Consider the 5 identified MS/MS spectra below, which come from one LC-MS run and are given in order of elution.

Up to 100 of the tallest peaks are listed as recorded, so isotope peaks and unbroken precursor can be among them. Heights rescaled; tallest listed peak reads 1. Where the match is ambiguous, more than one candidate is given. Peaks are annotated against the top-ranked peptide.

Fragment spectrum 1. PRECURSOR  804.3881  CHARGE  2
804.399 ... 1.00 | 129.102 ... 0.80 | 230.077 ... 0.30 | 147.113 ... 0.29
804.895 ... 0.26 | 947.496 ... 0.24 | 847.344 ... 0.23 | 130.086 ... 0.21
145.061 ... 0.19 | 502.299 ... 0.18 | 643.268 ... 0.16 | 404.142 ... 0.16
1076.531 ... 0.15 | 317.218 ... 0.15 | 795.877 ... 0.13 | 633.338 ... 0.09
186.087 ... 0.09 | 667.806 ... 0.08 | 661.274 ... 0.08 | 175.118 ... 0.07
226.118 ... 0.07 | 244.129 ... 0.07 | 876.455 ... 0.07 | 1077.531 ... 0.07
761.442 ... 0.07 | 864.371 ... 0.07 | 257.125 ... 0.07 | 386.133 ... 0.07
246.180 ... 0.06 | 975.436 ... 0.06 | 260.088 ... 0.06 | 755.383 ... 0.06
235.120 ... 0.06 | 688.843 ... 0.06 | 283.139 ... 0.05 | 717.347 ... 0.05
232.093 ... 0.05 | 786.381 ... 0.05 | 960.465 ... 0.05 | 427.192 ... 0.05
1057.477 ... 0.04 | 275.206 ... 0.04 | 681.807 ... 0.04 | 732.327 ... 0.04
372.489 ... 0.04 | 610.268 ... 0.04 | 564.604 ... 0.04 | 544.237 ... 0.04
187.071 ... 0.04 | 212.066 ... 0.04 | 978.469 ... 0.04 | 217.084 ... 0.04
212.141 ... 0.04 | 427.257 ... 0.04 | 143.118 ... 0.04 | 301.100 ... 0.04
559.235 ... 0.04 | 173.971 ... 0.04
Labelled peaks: y1-H2O (129.102), y1-NH3 (130.086), b2 (145.061), y1 (147.113), internal GQ (186.087), internal AD (187.071), b3 (232.093), internal DK (244.129), y2 (246.180), internal GQA (257.125), internal SGD (260.088), y3 (317.218), b5-H2O (386.133), b5 (404.142), y5 (502.299), y6 (633.338), b7-H2O (643.268), b7 (661.274), b14 2+ (681.807), y13 2+ (688.843), b8 (732.327), y7 (761.442), p-NH3 2+ (795.877), b9 (847.344), y8 (876.455), y9 (947.496), b10 (975.436), y10 (1076.531), y10 M+1 (1077.531)
Match: SGSGDKEADKMGQAVK
Confidence: 99%
Molecular formula: C64H110N20O26S
Monoisotopic mass: 1606.7621 Da
Mass error: -0.3 ppm
Order taken from the database: S1-G2, G4-D5, G12-Q13

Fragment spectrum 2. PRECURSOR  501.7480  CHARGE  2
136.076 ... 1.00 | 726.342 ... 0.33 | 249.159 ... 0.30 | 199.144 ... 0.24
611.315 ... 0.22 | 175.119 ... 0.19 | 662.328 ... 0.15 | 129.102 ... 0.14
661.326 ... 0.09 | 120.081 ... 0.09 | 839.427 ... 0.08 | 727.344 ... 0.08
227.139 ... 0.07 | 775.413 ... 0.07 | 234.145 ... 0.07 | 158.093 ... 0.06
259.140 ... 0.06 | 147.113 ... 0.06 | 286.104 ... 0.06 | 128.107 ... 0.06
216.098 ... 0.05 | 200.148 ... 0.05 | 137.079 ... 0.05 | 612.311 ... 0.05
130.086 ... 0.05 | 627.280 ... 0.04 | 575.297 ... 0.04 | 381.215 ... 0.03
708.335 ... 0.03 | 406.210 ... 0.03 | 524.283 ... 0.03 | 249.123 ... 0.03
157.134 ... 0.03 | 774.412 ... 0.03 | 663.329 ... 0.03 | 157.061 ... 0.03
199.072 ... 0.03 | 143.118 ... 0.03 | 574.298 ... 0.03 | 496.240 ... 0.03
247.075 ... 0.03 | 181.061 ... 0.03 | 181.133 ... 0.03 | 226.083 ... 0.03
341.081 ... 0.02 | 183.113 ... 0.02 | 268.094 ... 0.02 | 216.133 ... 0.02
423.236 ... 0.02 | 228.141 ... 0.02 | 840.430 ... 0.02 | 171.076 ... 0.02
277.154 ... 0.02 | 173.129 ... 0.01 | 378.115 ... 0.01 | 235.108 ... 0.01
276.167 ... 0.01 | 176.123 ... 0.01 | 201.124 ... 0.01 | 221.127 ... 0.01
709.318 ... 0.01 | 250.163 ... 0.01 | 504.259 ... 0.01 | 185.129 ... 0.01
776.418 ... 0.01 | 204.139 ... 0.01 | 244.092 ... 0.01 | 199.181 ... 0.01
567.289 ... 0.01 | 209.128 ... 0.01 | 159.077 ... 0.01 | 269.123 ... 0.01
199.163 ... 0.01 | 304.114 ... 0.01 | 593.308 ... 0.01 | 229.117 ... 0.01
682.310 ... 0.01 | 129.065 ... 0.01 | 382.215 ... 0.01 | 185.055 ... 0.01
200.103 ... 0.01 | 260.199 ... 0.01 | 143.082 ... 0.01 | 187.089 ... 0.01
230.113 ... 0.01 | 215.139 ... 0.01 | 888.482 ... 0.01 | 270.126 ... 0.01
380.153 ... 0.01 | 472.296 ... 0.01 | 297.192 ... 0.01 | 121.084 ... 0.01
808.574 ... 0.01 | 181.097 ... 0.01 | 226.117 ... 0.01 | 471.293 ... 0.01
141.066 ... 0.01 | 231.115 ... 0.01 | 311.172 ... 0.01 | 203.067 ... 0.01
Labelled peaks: immonium F (120.081), immonium F M+1 (121.084), immonium Y (136.076), immonium Y M+1 (137.079), y1-NH3 (158.093), y1 (175.119), y1 M+1 (176.123), internal DS-H2O (185.055), internal LD-CO (201.124), internal DS (203.067), internal TF-CO (221.127), internal LD (229.117), internal TF-H2O (231.115), internal TF (249.123), a2 (249.159), a2 M+1 (250.163), y2 (276.167), b2 (277.154), internal DST-H2O (286.104), internal DST (304.114), y3-NH3 (406.210), y3 (423.236), y4 (524.283), y5-H2O (593.308), y5 (611.315), y6-H2O (708.335), b6-H2O (709.318), y6 (726.342), y6 M+1 (727.344), y7 (839.427), y7 M+1 (840.430)
Match: YLDSTFTR
Confidence: 99%
Molecular formula: C45H67N11O15
Monoisotopic mass: 1001.4818 Da
Mass error: -0.4 ppm
Order taken from the database: none

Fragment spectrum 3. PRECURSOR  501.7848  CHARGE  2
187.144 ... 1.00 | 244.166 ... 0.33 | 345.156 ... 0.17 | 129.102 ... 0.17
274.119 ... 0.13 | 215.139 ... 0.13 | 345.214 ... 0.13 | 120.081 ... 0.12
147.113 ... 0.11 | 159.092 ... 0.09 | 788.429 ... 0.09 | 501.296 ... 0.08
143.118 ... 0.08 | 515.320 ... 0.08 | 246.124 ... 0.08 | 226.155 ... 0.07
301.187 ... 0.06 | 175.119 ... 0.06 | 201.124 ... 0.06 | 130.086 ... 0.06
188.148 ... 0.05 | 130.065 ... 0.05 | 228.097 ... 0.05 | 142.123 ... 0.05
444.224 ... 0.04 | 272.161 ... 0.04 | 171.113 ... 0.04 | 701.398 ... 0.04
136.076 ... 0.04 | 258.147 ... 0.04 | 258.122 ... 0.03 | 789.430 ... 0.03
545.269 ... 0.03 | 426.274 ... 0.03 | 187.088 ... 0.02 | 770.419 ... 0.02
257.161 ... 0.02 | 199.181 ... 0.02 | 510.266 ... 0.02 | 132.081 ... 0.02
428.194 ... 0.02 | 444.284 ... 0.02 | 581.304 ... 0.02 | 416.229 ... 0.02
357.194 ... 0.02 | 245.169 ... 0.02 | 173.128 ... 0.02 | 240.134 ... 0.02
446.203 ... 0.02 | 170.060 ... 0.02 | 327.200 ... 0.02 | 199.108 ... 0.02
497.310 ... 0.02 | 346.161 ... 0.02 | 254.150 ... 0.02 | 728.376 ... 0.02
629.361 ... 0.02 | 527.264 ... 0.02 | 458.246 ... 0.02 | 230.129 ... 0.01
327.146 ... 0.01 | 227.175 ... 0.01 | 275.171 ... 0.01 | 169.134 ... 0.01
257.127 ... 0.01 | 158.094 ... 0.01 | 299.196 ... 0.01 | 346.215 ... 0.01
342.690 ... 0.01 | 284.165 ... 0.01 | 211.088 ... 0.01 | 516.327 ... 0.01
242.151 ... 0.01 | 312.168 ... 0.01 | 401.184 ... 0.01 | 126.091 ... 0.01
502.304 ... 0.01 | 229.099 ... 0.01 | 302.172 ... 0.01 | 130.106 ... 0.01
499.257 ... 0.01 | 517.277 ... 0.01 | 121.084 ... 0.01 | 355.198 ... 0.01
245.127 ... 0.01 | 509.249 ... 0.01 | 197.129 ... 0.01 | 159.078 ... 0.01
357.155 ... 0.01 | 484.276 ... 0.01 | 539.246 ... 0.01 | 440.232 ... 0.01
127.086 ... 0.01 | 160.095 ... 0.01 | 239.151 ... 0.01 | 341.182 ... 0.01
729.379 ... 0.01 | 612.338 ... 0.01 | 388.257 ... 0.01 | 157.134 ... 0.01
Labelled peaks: y1-H2O (129.102), y1-NH3 (130.086), y1-H2O M+1 (130.106), internal AV-CO (143.118), y1 (147.113), immonium W (159.092), immonium W M+1 (160.095), internal AV (171.113), internal LS-CO (173.128), a2 (187.144), a2 M+1 (188.148), b2-H2O (197.129), internal TP (199.108), internal LS (201.124), b2 (215.139), y2-H2O (226.155), internal WA-CO (230.129), y2 (244.166), y2 M+1 (245.169), internal SW-CO (246.124), internal AVT-H2O (254.150), internal WA (258.122), internal AVT (272.161), internal SW (274.119), b3 (302.172), internal SWA-H2O (327.146), y3-H2O (327.200), y6-NH3 2+ (342.690), internal SWA (345.156), y3 (345.214), internal SWA M+1 (346.161), y3 M+1 (346.215), internal WAV (357.194), y4-H2O (426.274), internal SWAV (444.224), y4 (444.284), y5-H2O (497.310), y5 (515.320), y5 M+1 (516.327), y6 (701.398), y7-H2O (770.419), y7 (788.429), y7 M+1 (789.430)
Match: TLSWAVTPK
Confidence: 99%
Molecular formula: C47H75N11O13
Monoisotopic mass: 1001.5546 Da
Mass error: +0.5 ppm
Order taken from the database: T1-L2

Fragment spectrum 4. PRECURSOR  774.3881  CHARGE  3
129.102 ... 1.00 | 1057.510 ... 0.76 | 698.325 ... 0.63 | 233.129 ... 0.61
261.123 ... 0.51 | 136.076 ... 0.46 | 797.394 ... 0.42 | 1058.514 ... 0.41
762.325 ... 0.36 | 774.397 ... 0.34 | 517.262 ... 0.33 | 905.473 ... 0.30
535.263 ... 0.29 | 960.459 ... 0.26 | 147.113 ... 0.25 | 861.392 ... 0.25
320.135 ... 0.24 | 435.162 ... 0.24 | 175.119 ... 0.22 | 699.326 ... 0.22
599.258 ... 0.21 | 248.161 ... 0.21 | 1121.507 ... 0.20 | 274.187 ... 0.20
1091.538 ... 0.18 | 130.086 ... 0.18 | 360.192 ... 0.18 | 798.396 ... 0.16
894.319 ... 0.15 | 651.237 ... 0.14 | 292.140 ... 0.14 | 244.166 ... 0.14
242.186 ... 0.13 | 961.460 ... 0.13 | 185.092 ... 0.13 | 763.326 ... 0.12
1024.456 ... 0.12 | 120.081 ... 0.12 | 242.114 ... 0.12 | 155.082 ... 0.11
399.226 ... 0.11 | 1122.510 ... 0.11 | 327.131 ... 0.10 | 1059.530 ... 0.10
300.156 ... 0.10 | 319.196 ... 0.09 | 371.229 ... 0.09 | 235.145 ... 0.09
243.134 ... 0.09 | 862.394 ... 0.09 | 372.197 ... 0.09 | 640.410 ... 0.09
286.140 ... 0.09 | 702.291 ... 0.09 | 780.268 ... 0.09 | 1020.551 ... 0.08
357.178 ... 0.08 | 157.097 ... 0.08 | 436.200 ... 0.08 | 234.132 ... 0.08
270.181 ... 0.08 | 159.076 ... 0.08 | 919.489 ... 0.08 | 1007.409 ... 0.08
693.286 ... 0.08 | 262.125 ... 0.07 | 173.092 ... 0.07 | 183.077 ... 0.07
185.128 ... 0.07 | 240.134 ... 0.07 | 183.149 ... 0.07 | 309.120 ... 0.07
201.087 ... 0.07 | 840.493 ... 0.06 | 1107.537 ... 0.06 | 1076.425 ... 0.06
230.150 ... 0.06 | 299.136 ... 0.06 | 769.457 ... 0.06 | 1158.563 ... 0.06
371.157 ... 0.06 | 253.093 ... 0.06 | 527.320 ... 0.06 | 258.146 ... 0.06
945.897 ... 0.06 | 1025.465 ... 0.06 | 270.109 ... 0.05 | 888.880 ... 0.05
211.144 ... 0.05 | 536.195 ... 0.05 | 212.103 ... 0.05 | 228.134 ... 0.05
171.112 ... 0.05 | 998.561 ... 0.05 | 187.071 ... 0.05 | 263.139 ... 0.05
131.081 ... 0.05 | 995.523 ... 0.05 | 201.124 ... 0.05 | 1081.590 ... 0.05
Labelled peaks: immonium Y (136.076), y1 (175.119), b2 (242.186), y3-CH4SO (372.197), y3 (436.200), y4-CH4SO (535.263), y4 (599.258), b6 (640.410), y5-CH4SO (698.325), y5-CH4SO M+1 (699.326), y5 (762.325), y5 M+1 (763.326), b7 (769.457), y6-CH4SO (797.394), y6-CH4SO M+1 (798.396), b8 (840.493), y6 (861.392), y6 M+1 (862.394), y7-CH4SO (960.459), y7-CH4SO M+1 (961.460), b10 (998.561), y7-NH3 (1007.409), y7 (1024.456), y7 M+1 (1025.465), y8-CH4SO (1057.510), y8-CH4SO M+1 (1058.514), b11-H2O (1081.590), y8 (1121.507), y8 M+1 (1122.510), y9-CH4SO (1158.563)
Match: IKLEGVEASATTPYVYYNM(ox)R
Confidence: 99%
Molecular formula: C104H161N25O33S
Monoisotopic mass: 2320.1409 Da
Mass error: +0.7 ppm
Order taken from the database: I1-K2, L3-V6, S9-A10, N18-M19

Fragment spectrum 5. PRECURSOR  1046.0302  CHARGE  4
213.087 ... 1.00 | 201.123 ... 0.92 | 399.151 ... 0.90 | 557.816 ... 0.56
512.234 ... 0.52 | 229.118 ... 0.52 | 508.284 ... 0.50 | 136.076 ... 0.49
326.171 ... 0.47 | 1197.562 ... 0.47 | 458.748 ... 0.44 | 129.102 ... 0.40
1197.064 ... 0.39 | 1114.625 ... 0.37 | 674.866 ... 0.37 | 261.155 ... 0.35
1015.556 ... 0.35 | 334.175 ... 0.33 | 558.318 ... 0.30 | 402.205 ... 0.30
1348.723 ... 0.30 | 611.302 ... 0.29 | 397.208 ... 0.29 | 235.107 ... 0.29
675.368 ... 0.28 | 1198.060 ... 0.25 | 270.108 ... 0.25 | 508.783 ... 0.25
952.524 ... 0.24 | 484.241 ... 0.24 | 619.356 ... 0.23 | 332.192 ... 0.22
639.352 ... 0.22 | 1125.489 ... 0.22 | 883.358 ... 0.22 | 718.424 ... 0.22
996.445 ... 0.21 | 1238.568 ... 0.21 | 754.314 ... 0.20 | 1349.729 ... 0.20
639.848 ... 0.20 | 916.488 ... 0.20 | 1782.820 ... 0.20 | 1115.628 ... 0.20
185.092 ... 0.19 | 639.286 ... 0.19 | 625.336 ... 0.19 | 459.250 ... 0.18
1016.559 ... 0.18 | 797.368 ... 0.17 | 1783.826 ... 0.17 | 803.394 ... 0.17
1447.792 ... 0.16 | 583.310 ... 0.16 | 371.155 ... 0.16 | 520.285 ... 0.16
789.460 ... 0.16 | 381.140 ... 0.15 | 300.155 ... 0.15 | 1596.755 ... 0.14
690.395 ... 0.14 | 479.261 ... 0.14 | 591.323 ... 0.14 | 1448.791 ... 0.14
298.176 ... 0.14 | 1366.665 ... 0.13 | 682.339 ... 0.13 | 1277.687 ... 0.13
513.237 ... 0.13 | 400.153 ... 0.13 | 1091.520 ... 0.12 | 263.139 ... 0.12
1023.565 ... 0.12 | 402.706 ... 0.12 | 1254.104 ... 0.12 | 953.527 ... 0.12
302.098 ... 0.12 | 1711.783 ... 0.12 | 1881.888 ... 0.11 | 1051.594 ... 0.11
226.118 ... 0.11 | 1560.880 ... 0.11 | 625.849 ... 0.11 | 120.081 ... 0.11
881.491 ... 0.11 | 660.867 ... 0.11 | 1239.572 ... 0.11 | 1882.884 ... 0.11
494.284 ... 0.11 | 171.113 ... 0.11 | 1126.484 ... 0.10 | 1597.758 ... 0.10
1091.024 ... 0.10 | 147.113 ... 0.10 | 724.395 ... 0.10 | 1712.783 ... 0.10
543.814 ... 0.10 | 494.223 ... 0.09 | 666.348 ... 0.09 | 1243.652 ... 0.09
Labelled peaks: immonium F (120.081), y1-H2O (129.102), immonium Y (136.076), y1 (147.113), a2 (201.123), b2 (229.118), y2 (261.155), internal PDG (270.108), a3 (298.176), internal DIA (300.155), internal DGE (302.098), b3 (326.171), y3 (332.192), internal VYA (334.175), internal PDIA (397.208), internal PDGE (399.151), internal PDGE M+1 (400.153), y4 (479.261), internal PDGEI (512.234), internal PDGEI M+1 (513.237), internal PTAHL (520.285), internal PDGEIV (611.302), internal PTAHLV (619.356), y5 (639.286), y6 (754.314), y7 (883.358), y8 (996.445), y19 2+ (1091.024), y19 2+ M+1 (1091.520), y9 (1125.489), y9 M+1 (1126.484), y21 2+ (1197.064), y21 2+ M+1 (1197.562), y21 2+ M+2 (1198.060), y10 (1238.568), y10 M+1 (1239.572), y11 (1366.665), y13 (1596.755), y13 M+1 (1597.758), y14 (1711.783), y14 M+1 (1712.783), y15 (1782.820), y15 M+1 (1783.826), y16 (1881.888), y16 M+1 (1882.884)
Match: VEPDIAPTAHLVVYAVLPDGEIVADTEKLEIEDC(cam)FANK
Confidence: 90%
Next best: VEPDAIPTAHLVVYAVLPDGEIVADTEKLEIEDC(cam)FANK (10%)
The peaks leave doubt about the order of one residue pair.
Molecular formula: C187H294N44O62S
Monoisotopic mass: 4180.0926 Da
Mass error: -0.2 ppm
Order taken from the database: V1-E2, D4-L17, P18-D19, G20-I22, T26-E27

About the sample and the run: Proteolytic enzyme: trypsin. Recorded on Q Exactive.